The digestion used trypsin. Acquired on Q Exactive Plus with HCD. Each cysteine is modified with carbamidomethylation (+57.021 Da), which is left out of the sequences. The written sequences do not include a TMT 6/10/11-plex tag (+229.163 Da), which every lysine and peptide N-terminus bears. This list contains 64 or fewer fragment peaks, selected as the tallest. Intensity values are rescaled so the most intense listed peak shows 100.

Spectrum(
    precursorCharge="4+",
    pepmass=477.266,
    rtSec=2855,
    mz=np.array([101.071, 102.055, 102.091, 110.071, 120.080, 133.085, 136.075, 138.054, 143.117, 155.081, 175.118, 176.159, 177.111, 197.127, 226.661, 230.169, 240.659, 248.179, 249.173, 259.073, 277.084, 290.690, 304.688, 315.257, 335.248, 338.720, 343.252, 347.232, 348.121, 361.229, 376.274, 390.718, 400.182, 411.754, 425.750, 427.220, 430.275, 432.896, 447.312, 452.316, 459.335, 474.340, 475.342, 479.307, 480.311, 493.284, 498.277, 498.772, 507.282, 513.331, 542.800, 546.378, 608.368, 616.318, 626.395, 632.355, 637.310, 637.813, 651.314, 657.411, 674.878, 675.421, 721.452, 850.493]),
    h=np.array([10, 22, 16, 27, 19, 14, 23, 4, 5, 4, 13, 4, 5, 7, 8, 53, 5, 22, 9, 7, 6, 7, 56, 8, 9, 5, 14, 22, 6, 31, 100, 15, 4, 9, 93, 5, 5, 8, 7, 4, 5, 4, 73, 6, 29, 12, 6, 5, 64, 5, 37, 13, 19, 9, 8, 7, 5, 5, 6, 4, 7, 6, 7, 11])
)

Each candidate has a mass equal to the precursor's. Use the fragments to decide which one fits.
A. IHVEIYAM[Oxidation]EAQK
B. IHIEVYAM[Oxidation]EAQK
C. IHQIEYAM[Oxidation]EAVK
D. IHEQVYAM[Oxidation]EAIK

C, that is, IHQIEYAM[Oxidation]EAVK. Matched b and y ions: 4 for A, 4 for B, 16 for C and 4 for D.

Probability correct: 99%
Matched peaks: y1 +K = 376.274 | y2 +V = 475.342 | y3 +A = 546.378 | y4 +E = 675.421 | b1 +I = 343.252 | b2 +H = 480.311 | b2(2+) = 240.659 | b3 +Q = 608.368 | b3(2+) = 304.688 | b4 +I = 721.452 | b4(2+) = 361.229 | b5 +E = 850.493 | b5(2+) = 425.750 | b6(2+) +Y = 507.282 | b7(2+) +A = 542.800 | b8(2+) +M[Oxidation] = 616.318 | y4-H2O = 657.411 | b6-H2O(2+) = 498.277 | b6-NH3(2+) = 498.772 | a1 = 315.257 | a2 = 452.316 | internal M[Oxidation]E-H2O = 259.073 | internal M[Oxidation]E = 277.084 | internal AM[Oxidation]E = 348.121 | Q immonium = 101.071 | E immonium = 102.055 | H immonium = 110.071 | Y immonium = 136.075 | whole tag = 230.169